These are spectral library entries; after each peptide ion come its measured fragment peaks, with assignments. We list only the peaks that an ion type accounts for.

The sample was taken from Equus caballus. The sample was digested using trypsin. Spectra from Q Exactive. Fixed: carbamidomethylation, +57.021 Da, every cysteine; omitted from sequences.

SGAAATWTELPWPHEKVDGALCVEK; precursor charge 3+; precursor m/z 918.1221
110.072:0.163 (immonium H)
129.103:0.286 (y1-18)
143.081:0.124 (int. AA)
145.061:0.348 (b2)
147.113:0.155 (y1)
159.092:0.376 (immonium W)
198.087:0.132 (b3-18)
216.098:1.000 (b3)
231.097:0.150 (int. TE)
235.119:0.271 (int. PH)
256.144:0.220 (int. PW-28)
259.140:0.133 (a4)
260.139:0.125 (int. TW-28)
269.124:0.139 (b4-18)
276.155:0.137 (y2)
284.139:0.200 (int. PW)
287.135:0.352 (b4)
288.135:0.166 (int. TW)
358.172:0.137 (b5)
441.209:0.161 (b6-18)
535.255:0.118 (y4)
627.289:0.128 (b7-18)
741.374:0.407 (y13^2+)
776.393:0.183 (y7)
882.937:0.168 (y15^2+)
891.422:0.117 (y8)
990.487:0.115 (y9)
1118.581:0.189 (y10)
1247.625:0.144 (y11)
1481.740:0.277 (y13)
1764.861:0.121 (y15)
Probability: 99%

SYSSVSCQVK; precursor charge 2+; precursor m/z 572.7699
101.072:0.054 (immonium Q)
129.103:0.036 (y1-18)
130.086:0.040 (y1-17)
133.043:0.027 (immonium C(cam))
136.076:0.302 (immonium Y)
147.077:0.022 (int. SS-28)
147.113:0.043 (y1)
159.113:0.019 (int. SV-28)
175.071:0.020 (int. SS)
187.108:0.023 (int. SV)
223.108:1.000 (a2)
246.181:0.031 (y2)
248.070:0.051 (int. SC)
251.103:0.141 (b2)
256.129:0.037 (int. SSV-18)
274.140:0.021 (int. SSV)
289.097:0.054 (int. CQ)
320.125:0.040 (b3-18)
338.135:0.016 (b3)
356.229:0.030 (y3-18)
357.213:0.040 (y3-17)
361.172:0.019 (int. SSVS)
374.240:0.025 (y3)
376.129:0.076 (int. SCQ)
388.165:0.018 (int. CQV)
475.197:0.038 (int. VSCQ)
534.271:0.046 (y4)
621.303:0.153 (y5)
720.372:0.051 (y6)
807.403:0.052 (y7)
894.435:0.132 (y8)
Probability: 99%

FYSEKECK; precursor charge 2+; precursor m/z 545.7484
120.081:1.000 (immonium F)
129.102:0.232 (y1-18)
130.086:0.035 (y1-17)
136.076:0.728 (immonium Y)
147.113:0.046 (y1)
189.087:0.016 (int. SE-28)
217.083:0.017 (int. SE)
223.108:0.024 (int. YS-28)
240.134:0.050 (int. EK-18)
251.103:0.010 (int. YS)
258.145:0.025 (int. EK)
283.144:0.295 (a2)
289.133:0.032 (y2-18)
290.081:0.025 (int. EC)
290.117:0.017 (y2-17)
307.143:0.201 (y2)
311.139:0.027 (b2)
345.177:0.024 (int. SEK)
418.175:0.090 (y3-18)
436.186:0.060 (y3)
472.212:0.019 (y7^2+)
474.219:0.073 (int. SEKE)
564.280:0.067 (y4)
693.325:0.027 (y5)
762.348:0.028 (y6-18)
780.356:0.170 (y6)
943.420:0.059 (y7)
Probability: 99%

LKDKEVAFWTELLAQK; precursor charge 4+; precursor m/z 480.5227
101.071:0.200 (immonium Q)
102.055:0.435 (immonium E)
120.081:0.686 (immonium F)
129.102:1.000 (y1-18)
130.086:0.310 (y1-17)
147.113:0.440 (y1)
157.134:0.087 (int. LA-28)
159.092:0.855 (immonium W)
185.129:0.134 (int. LA)
199.180:0.085 (int. LL-28)
200.103:0.192 (int. AQ)
227.176:0.128 (int. LL)
257.161:0.182 (y2-18)
258.145:0.450 (y2-17)
275.172:0.143 (y2)
346.209:0.567 (y3)
459.293:0.492 (y4)
572.378:0.235 (y5)
701.417:0.085 (y6)
784.456:0.121 (b7)
931.524:0.163 (b8)
Probability: 99%